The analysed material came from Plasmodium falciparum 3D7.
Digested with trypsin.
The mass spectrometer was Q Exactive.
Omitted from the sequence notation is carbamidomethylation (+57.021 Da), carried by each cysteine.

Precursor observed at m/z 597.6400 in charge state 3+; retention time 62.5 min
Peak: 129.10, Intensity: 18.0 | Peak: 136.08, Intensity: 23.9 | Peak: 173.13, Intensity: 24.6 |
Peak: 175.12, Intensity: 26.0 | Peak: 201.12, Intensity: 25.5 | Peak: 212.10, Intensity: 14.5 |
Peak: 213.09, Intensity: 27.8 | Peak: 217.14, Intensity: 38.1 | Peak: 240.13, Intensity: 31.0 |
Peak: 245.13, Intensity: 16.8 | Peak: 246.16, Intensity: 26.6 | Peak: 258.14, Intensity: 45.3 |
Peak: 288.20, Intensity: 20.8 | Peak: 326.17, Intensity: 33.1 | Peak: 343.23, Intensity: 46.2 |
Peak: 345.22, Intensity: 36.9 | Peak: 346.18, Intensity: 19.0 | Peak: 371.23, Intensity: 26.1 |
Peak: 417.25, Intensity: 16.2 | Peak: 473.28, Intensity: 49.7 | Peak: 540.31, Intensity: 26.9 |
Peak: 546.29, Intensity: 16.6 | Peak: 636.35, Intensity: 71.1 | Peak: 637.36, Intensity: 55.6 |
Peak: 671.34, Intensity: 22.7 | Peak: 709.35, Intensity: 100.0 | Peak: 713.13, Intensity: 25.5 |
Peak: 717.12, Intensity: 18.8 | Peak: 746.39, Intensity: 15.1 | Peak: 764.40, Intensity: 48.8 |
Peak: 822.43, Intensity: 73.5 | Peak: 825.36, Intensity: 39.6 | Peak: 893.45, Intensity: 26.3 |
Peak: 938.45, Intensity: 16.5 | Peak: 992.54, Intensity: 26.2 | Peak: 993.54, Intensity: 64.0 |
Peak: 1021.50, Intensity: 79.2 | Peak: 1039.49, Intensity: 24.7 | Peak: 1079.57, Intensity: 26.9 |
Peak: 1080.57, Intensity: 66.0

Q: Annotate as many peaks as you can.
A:
136.08 immonium Y
175.12 y1
217.14 a2
245.13 b2
246.16 y2
326.17 internal PDI
345.22 y3
346.18 b3
473.28 y4
636.35 y5
671.34 b6
764.40 y6
893.45 y7
1021.50 y9

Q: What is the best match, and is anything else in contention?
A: MLTPDIVGAEQYQVAR
Match probability: 99%
Probably co-isolated: ISGLIYEEIR, 2+, precursor 596.83. Ions: b2 201.12, b3 258.14, y2 288.20, b4 371.23, y3 417.25, y4 546.29, y5 709.35, y6 822.43, y8 992.54, y9 1079.57